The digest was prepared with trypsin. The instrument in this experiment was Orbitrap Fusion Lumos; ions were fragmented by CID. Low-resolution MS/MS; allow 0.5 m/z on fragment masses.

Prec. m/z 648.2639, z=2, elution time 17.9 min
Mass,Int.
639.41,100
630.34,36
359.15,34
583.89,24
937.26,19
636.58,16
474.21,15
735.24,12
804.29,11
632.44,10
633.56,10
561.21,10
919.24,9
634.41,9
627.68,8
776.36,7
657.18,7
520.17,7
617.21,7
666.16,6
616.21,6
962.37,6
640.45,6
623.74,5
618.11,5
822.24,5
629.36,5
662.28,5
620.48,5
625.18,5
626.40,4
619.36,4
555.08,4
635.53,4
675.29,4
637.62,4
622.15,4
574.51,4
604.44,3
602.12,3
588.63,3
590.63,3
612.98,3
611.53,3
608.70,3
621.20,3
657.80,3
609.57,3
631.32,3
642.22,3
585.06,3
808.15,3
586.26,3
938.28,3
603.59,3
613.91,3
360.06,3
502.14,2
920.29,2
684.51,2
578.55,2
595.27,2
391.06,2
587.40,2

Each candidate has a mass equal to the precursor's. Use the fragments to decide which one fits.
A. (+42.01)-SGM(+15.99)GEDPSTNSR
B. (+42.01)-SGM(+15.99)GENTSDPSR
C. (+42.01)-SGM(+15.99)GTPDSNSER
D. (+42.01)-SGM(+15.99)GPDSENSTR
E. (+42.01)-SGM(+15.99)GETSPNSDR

(B)

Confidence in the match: secure
Fragment matches: 359.15 y3, 474.21 y4, 561.21 y5, 662.28 y6, 776.36 y7, 962.37 y9, 583.89 y11^2, 391.06 b4, 520.17 b5, 735.24 b7, 822.24 b8, 937.26 b9, 502.14 b5-H2O, 616.21 b6-H2O, 617.21 b6-NH3, 804.29 b8-H2O, 919.24 b9-H2O, 639.41 prec-H2O^2, 360.06 y3 iso1, 938.28 b9 iso1